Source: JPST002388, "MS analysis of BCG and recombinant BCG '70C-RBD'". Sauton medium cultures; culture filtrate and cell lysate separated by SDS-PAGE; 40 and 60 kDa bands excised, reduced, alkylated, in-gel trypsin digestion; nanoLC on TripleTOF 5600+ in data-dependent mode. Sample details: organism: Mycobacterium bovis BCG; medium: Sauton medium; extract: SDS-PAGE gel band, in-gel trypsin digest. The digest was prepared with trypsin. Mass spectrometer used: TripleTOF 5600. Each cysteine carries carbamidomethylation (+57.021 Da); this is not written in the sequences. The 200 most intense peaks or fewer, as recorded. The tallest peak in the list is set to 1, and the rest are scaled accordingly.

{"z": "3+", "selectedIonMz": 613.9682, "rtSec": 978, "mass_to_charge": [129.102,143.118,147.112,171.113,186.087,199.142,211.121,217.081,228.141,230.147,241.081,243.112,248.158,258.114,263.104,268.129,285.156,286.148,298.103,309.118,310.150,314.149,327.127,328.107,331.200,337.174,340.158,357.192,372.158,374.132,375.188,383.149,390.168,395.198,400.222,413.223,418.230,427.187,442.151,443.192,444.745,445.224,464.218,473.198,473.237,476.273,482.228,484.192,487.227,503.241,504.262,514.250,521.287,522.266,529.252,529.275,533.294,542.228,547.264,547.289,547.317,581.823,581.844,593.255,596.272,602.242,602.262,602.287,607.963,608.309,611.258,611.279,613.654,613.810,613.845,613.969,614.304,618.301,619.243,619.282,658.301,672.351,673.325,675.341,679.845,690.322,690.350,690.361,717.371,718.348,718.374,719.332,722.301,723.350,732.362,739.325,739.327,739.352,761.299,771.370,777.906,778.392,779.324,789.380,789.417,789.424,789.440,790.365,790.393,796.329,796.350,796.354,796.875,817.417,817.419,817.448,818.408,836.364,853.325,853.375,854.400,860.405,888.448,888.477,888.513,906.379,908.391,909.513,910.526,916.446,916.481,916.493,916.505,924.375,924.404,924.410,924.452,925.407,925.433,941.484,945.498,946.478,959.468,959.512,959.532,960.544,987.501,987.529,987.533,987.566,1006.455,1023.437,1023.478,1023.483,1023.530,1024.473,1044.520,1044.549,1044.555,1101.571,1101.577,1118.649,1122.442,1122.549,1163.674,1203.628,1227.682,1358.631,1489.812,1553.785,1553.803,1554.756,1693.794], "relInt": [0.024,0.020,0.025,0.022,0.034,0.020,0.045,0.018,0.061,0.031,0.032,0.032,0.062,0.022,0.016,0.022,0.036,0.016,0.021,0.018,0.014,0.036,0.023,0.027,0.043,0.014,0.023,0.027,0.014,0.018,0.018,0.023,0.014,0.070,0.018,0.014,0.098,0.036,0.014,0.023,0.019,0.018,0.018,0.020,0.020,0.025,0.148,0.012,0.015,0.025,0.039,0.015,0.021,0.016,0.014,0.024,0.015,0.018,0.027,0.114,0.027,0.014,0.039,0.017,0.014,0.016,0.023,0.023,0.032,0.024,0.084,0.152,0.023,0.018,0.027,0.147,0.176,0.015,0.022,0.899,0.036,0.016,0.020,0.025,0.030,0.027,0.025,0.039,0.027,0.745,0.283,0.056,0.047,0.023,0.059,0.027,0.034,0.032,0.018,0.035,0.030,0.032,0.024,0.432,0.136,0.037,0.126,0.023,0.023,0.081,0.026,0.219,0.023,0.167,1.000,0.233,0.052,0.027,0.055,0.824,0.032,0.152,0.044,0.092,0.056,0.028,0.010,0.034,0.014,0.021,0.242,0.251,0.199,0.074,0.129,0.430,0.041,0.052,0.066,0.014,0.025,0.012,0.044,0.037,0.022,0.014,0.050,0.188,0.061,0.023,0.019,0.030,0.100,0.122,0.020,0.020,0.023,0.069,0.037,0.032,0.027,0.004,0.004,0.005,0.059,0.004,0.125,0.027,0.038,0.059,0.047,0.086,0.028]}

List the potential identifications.
AREFDVVVAGGQESM[Oxidation]TK
Reliability: 0.99

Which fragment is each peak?
147.112  y1
248.158  y2
395.198  y3
482.228  y4
611.279  y5
739.327  y6
796.350  y7
853.375  y8
427.187  y8++
924.410  y9
1023.478  y10
1122.549  y11
357.192  b3
504.262  b4
619.282  b5
310.150  b5++
718.348  b6
817.419  b7
916.493  b8
987.529  b9
1044.549  b10
1101.571  b11
679.845  b13++
723.350  b14++
796.875  b15++
1693.794  b16
129.102  y1-H2O
230.147  y2-H2O
331.200  y3-CH4SO
418.230  y4-CH4SO
464.218  y4-H2O
593.255  y5-H2O
722.301  y6-NH3
779.324  y7-NH3
390.168  y7-NH3++
789.380  y8-CH4SO
1006.455  y10-NH3
503.241  y10-H2O++
1203.628  y12-H2O
211.121  b2-NH3
340.158  b3-NH3
487.227  b4-NH3
602.262  b5-NH3
690.361  a6
789.424  a7
959.532  a9
607.963  p-H2O+++
613.969  p+++
143.118  int(VA-CO)
171.113  int(VA)
186.087  int(GQ)
217.081  int(ES)
263.104  int(FD)
285.156  int(VAGG)
314.149  int(AGGQ)
614.304  p+++ isotope
925.407  y9 isotope
1024.473  y10 isotope

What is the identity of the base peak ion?
You are looking at b7 at m/z 817.419, which corresponds to the first 7 residues (AREFDVV), charge 1+.

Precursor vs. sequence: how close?
Compared with the calculated m/z (613.9684), the error amounts to -0.3 ppm.

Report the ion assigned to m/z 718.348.
The peak at m/z 718.348 belongs to b6, i.e. the first 6 residues (AREFDV), charge 1+.

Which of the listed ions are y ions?
y1, y2, y3, y4, y5, y6, y7, y8, y9, y10 and y11.